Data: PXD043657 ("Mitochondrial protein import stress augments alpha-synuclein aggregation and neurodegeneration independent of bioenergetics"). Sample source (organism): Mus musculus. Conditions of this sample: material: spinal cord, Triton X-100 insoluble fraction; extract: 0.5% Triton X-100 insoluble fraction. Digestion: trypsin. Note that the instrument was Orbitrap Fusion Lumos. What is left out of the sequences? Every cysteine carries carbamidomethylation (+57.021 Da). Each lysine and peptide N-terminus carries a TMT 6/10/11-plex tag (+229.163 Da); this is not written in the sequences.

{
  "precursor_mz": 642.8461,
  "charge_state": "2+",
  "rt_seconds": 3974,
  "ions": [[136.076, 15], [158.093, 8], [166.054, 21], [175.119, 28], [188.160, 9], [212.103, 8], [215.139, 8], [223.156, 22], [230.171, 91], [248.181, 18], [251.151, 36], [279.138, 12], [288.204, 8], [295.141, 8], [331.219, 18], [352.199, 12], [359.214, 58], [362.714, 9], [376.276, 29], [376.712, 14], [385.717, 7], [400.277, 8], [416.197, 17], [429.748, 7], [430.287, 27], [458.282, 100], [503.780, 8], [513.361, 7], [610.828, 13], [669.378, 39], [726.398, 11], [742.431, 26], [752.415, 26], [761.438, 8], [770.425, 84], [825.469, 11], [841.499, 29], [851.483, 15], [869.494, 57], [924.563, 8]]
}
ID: EVPNTVHLM(ox)
Reliability: 99%
Modified residues: oxidation on M9
Monoisotopic mass: 1283.6747 Da
Mass error: +2.3 ppm
Explained intensity: 76%
Bonds covered: 7 of 8
Source protein: NADH dehydrogenase [ubiquinone] 1 alpha subcomplex subunit 6 (Ndufa6, Q9CQZ5)
Location: 45-53
Organism: Mus musculus
Order taken from the database: P3-N4
Fragment annotation:
166.054: y1
212.103: int PN
215.139: y2-CH4SO
223.156: int HL-CO
230.171: cleaved tag
251.151: int HL
279.138: y2
331.219: a1
352.199: y3-CH4SO
359.214: b1
416.197: y3
430.287: a2
458.282: b2
503.780: b7^2
669.378: b4
742.431: a5
752.415: b5-H2O
770.425: b5
841.499: a6
851.483: b6-H2O
869.494: b6